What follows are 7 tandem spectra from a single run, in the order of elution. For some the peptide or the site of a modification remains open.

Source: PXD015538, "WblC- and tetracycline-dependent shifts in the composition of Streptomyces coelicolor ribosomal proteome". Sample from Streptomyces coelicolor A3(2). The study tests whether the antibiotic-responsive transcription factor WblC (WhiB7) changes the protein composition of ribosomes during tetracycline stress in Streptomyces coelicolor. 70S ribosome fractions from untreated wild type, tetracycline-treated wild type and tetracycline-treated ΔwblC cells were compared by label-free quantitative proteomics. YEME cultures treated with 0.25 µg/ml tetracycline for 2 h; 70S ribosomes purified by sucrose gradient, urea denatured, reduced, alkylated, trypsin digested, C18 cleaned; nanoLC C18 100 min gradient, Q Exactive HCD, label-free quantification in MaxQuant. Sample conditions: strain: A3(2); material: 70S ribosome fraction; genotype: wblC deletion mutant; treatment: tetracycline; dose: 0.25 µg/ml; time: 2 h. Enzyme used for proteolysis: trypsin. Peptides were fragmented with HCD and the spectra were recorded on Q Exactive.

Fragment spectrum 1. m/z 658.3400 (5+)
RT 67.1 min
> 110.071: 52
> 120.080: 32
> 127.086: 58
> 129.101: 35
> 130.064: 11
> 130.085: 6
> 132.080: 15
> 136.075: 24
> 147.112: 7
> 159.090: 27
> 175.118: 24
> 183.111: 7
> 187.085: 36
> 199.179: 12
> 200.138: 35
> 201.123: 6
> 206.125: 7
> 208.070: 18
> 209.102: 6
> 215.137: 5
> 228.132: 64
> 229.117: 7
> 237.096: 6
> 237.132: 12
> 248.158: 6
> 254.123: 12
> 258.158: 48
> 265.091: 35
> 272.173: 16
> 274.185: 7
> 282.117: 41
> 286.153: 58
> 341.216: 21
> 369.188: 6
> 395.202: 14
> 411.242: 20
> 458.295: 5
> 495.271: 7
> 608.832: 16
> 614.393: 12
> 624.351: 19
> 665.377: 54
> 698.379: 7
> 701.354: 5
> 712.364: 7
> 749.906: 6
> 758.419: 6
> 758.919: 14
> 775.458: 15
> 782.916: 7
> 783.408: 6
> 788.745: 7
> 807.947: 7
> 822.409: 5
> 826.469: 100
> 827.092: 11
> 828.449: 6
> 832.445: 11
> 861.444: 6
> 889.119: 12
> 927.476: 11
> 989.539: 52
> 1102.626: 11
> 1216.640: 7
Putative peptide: SH(+57.02)LLDSVDAASLRSDVPAFRPGDTVNVHVR
Confidence: long shot, 35%
Fragment ions: 110.07 is imm H; 282.12 is b2; 120.08 is imm F; 175.12 is y1; 411.24 is y3; 624.35 is y5; 395.20 is b3; 254.12 is a2; 889.12 is y25³⁺; 927.48 is y26³⁺; 832.45 is y15²⁺; 827.09 is y23³⁺; 274.19 is y2; 782.92 is y14²⁺; 206.13 is y3²⁺; 788.75 is y22³⁺

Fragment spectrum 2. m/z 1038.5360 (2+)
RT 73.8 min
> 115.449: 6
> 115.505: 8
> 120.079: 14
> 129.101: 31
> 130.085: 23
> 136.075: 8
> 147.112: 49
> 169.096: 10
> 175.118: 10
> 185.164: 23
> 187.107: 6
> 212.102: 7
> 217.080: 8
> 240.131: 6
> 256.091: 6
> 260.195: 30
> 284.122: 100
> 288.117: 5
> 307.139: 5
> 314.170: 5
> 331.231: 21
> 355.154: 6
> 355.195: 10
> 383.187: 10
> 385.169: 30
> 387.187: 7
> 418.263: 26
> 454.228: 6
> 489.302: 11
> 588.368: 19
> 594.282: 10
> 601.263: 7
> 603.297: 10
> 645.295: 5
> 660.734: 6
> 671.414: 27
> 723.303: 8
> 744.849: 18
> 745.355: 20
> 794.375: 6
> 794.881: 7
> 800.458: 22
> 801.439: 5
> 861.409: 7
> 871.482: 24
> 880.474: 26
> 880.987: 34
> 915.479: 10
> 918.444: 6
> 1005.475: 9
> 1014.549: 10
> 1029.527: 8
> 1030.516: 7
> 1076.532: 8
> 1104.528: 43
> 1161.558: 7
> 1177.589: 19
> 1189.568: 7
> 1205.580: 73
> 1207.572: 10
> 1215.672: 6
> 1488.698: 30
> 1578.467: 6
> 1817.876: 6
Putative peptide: (+57.02)-SGDAGRLFGSVTPADVASAIK
Confidence: toss-up, 40%
Not ruled out: SGD(+57.02)AGRLFGSVTPADVASAIK, long shot, 20%
Localization is not certain.
Fragment ions (top candidate): 284.12 is int. PAD; 1205.58 is b12; 147.11 is y1; 1104.53 is b11; 129.10 is y1-H2O; 1488.70 is b15; 385.17 is int. TPAD; 260.20 is y2; 418.26 is y4; 880.47 is y18²⁺; 871.48 is y9; 130.09 is y1-NH3; 331.23 is y3; 745.36 is b15²⁺ iso1; 1177.59 is a12; 588.37 is y6; 744.85 is b15²⁺; 120.08 is imm F; 489.30 is y5; 594.28 is b12-H2O²⁺; 169.10 is int. PA; 603.30 is b12²⁺; 383.19 is int. PADV; 1005.48 is b10; 1029.53 is precursor-H2O²⁺; 861.41 is b8; 601.26 is b6; 794.88 is b16²⁺ iso1; 1215.67 is y13; 918.44 is b9; 454.23 is int. PADVA; 794.38 is b16²⁺; 187.11 is int. SV

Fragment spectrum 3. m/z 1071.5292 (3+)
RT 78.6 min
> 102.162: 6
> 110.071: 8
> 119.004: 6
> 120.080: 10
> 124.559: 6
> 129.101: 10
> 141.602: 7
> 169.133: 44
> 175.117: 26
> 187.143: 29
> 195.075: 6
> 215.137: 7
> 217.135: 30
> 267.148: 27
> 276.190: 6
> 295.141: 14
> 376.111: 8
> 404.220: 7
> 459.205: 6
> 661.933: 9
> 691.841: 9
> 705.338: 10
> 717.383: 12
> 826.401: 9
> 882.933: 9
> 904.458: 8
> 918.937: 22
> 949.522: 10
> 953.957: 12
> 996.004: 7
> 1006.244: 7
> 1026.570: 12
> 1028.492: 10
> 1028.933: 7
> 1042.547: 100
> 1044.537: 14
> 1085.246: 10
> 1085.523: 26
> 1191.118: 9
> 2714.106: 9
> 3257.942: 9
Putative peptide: LMEDAGVDATRHIIQGGAAFDPEVAEITGAR with an M+2 precursor
Confidence: toss-up, 40%
Not ruled out: LMEDAGVDATRHIIQ(+0.98)GGAAFDPEVAEITGAR with an M+1 precursor, long shot, 20%
Deamidation and a 13C precursor both add about 1 Da.
Fragment ions (top candidate): 1042.55 is y10; 217.14 is a2; 175.12 is y1; 953.96 is b19²⁺; 717.38 is y7; 120.08 is imm F; 705.34 is b13²⁺; 882.93 is b17²⁺; 110.07 is imm H; 376.11 is int. MED; 404.22 is y4

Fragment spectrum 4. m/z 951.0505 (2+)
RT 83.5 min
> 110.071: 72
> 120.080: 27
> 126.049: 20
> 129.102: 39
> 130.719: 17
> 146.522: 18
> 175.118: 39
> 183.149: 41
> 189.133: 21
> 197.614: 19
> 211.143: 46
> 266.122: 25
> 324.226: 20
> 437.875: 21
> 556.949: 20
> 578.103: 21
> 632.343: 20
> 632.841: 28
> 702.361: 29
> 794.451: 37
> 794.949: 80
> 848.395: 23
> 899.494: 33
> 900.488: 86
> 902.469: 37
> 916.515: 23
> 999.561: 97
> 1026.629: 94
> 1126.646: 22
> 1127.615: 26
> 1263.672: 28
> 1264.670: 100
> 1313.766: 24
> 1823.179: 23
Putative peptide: ISIPLIHQVVVAQ(+0.98)NAAAR
Confidence: toss-up, 45%
Not ruled out: ISIPLIHQVVVAQN(+0.98)AAAR, toss-up, 40%
Localization is not certain.
Fragment ions (top candidate): 1264.67 is y12; 999.56 is y10; 900.49 is y9; 110.07 is imm H; 211.14 is int. IP; 183.15 is int. IP-CO; 175.12 is y1; 794.45 is y15²⁺; 702.36 is y7; 632.84 is y12²⁺; 1127.62 is y11; 324.23 is int. IPL

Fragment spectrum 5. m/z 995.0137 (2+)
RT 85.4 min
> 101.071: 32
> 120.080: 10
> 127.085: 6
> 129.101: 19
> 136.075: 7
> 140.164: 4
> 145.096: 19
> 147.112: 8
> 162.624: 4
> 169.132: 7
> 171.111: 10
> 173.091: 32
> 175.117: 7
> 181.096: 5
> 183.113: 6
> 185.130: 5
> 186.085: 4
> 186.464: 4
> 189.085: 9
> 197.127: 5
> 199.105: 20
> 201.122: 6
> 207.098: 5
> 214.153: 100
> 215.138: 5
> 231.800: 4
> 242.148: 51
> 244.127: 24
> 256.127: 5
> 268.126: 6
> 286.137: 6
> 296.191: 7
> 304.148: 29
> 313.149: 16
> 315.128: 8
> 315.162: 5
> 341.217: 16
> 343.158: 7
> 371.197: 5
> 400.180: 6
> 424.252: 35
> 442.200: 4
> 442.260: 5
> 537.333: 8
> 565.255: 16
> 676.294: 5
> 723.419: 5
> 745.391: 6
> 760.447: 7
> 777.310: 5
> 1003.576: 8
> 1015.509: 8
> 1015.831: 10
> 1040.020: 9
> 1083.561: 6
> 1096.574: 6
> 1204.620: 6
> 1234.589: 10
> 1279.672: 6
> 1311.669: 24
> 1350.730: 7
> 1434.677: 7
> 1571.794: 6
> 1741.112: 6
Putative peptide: (+57.02)-AIVTLAEGDRIDIFGGPTS
Confidence: likely, 75%
Fragment ions: 214.15 is a2; 242.15 is b2; 424.25 is b4-H2O; 101.07 is a1; 304.15 is y3; 1311.67 is b12; 199.11 is int. PT; 313.15 is int. GGPT; 565.26 is y6; 341.22 is b3; 171.11 is int. PT-CO; 120.08 is imm F; 1234.59 is y12; 189.09 is y2-H2O; 537.33 is b5-H2O; 343.16 is y4-H2O; 1434.68 is y14; 400.18 is y5-H2O; 286.14 is y3-H2O; 1083.56 is b10; 201.12 is int. VT; 183.11 is int. VT-H2O; 215.14 is int. TL; 197.13 is int. TL-H2O; 442.26 is b4; 207.10 is y2; 256.13 is int. GPT; 181.10 is int. PT-H2O

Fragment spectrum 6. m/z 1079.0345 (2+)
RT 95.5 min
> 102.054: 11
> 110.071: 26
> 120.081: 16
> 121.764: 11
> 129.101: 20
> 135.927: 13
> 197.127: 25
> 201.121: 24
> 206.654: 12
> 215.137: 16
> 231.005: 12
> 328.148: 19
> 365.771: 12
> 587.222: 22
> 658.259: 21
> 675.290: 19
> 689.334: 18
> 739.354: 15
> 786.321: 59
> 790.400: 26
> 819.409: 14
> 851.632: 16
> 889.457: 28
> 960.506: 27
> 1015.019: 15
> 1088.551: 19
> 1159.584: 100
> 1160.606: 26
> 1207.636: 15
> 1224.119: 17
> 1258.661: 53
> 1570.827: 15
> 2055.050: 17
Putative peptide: (+57.02)-SPETDAQLVAQAVAEQLSSR
Confidence: long shot, 35%
Fragment ions: 1159.58 is y11; 786.32 is b7; 1258.66 is y12; 889.46 is y8; 960.51 is y9; 790.40 is y7; 201.12 is int. LS; 587.22 is b5; 658.26 is b6; 1088.55 is y10; 328.15 is int. PET; 1570.83 is y15; 102.05 is imm E

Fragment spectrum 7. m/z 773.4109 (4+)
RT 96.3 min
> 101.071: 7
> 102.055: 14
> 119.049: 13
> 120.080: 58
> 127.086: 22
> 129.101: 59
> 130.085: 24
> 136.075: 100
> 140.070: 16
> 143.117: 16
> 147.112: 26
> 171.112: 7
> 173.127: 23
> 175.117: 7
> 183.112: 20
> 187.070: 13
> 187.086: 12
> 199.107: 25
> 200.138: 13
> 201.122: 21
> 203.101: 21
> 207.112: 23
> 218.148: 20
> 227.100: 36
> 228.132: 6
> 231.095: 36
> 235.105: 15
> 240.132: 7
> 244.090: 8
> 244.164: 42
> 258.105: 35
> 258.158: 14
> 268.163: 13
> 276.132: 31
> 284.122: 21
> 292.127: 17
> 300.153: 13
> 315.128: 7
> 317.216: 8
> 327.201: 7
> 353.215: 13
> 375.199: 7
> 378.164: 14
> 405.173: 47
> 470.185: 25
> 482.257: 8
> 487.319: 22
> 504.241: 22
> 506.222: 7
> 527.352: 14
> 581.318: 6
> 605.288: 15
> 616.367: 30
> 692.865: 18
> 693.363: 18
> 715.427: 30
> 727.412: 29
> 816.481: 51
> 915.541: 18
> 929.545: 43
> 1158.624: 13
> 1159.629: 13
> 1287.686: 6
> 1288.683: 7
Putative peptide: TEFQVVNLDKLAALYPEGGEVTVEGLVAK with an M+1 precursor
Confidence: very likely, 85%
Not ruled out: TEFQVVN(+0.98)LDKLAALYPEGGEVTVEGLVAK, long shot, 15%
Deamidation and a 13C precursor both add about 1 Da.
Fragment ions (top candidate): 136.08 is imm Y; 129.10 is y1-H2O; 120.08 is imm F; 816.48 is y8; 405.17 is int. EFQ; 244.16 is y5²⁺; 231.10 is b2; 227.10 is int. PE; 276.13 is int. FQ; 715.43 is y7; 616.37 is y6; 147.11 is y1; 199.11 is int. PE-CO; 470.19 is int. PEGGE; 130.09 is y1-NH3; 487.32 is y5; 504.24 is int. EFQV; 201.12 is y2-NH3; 284.12 is int. PEG; 203.10 is a2; 218.15 is y2; 693.36 is y14²⁺ iso1; 915.54 is y9; 692.87 is y14²⁺; 143.12 is int. GL-CO; 605.29 is b5; 378.16 is b3; 102.06 is imm E; 187.07 is int. EG; 200.14 is y2-H2O; 1159.63 is y12 iso1; 300.15 is int. EGL; 1158.62 is y12; 244.09 is int. EGG; 317.22 is y3; 327.20 is int. QVV; 375.20 is int. FQV; 171.11 is int. GL; 101.07 is imm Q; 506.22 is b4; 1288.68 is b11 iso1; 228.13 is int. QV; 1287.69 is b11